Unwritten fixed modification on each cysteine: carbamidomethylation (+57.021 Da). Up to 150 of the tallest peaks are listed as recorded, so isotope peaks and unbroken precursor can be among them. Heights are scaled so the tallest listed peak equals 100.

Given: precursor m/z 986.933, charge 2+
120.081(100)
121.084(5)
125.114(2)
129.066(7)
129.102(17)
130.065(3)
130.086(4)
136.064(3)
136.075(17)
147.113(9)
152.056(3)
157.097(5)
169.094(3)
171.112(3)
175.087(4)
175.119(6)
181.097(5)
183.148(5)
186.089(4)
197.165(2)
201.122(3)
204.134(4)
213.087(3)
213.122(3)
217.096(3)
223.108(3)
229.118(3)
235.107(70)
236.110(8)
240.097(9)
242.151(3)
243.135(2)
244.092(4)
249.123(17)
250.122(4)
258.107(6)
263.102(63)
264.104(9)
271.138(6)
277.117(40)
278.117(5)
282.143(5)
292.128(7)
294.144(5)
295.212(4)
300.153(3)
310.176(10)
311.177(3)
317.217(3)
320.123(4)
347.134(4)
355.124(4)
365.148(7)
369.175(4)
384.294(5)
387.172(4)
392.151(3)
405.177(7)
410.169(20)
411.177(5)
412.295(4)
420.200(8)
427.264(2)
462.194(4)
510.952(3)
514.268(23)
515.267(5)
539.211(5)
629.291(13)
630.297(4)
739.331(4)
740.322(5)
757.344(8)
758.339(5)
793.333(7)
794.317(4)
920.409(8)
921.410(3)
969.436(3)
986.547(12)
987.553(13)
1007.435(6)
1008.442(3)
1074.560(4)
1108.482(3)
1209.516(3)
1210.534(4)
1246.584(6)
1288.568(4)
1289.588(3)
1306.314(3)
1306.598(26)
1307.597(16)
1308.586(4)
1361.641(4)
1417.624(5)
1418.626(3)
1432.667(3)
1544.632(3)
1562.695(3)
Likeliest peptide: DFFEQPTTSYQDGFYK (99%)
Modified residues: none
Formula: C92H121N19O30
Monoisotopic mass: 1971.8527 Da
Intensity explained: 70%
Bonds covered: 13 of 15
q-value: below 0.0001
Taxon: Proteus mirabilis
Precursor neutral mass: 1971.851 Da
Residues whose order the peaks leave open: D1-F2, G13-F14
Annotated peaks: immonium F (120.081); immonium F+i (121.084); y1-H2O (129.102); y1-NH3 (130.086); immonium Y (136.075); y1 (147.113); a2 (235.107); a2+i (236.110); internal-EQ-H2O (240.097); internal-QD (244.092); internal-FE-CO (249.123); internal-EQ (258.107); b2 (263.102); b2+i (264.104); internal-FE (277.117); internal-PTT-H2O (282.143); internal-YQ (292.128); internal-PTT (300.153); y2 (310.176); y2+i (311.177); internal-DGF (320.123); internal-FEQ (405.177); b3 (410.169); y4 (514.268); y4+i (515.267); b4 (539.211); y5 (629.291); y5+i (630.297); y6-H2O (739.331); y6-NH3 (740.322); y6 (757.344); y7 (920.409); y7+i (921.410); y8 (1007.435); y8+i (1008.442); y9 (1108.482); y10 (1209.516); y11-H2O (1288.568); y11 (1306.598); y11+i (1307.597); y12-NH3 (1417.624); y12-NH3+i (1418.626)

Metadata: Organisms in this study: Candida albicans and Proteus mirabilis HI4320. Protease: trypsin. Analysis was carried out on Q Exactive HF.